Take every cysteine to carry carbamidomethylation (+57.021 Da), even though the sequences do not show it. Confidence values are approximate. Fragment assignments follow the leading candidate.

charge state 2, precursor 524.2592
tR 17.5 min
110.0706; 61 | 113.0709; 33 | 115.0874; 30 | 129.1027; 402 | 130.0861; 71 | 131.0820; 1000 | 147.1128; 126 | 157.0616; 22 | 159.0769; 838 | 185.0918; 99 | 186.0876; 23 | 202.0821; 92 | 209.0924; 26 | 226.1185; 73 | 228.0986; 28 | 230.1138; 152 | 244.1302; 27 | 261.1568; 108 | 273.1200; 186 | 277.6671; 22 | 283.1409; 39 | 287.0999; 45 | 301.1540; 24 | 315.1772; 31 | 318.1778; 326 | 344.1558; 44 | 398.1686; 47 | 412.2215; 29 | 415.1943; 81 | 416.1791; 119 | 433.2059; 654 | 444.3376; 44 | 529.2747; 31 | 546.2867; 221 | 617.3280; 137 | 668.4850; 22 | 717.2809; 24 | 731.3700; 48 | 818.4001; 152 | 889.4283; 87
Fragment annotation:
y1 147.1128
y2 261.1568
y3 318.1778
y4 433.2059
y5 546.2867
y6 617.3280
y7 731.3700
y8 818.4001
y9 889.4283
b2 159.0769
b3 230.1138
y1-H2O 129.1027
y1-NH3 130.0861
y2-NH3 244.1302
y3-NH3 301.1540
y4-H2O 415.1943
y4-NH3 416.1791
a2 131.0820
int NA 186.0876
int SN 202.0821
int ASN 273.1200
int N[+0.9840]GN 287.0999
int AASN 344.1558
Top hit: SAASNALN[+0.9840]GNK
Conf.: 0.99
Modifications: deamidation on N8
Share of listed intensity explained: 88%
Bonds covered: 9 of 10
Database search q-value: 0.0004
Order taken from the database: S1-A2

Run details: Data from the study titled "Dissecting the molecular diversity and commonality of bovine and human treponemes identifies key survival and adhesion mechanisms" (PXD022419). Recorded for this sample: material: cell pellet. Digest: trypsin. Acquired on Q Exactive.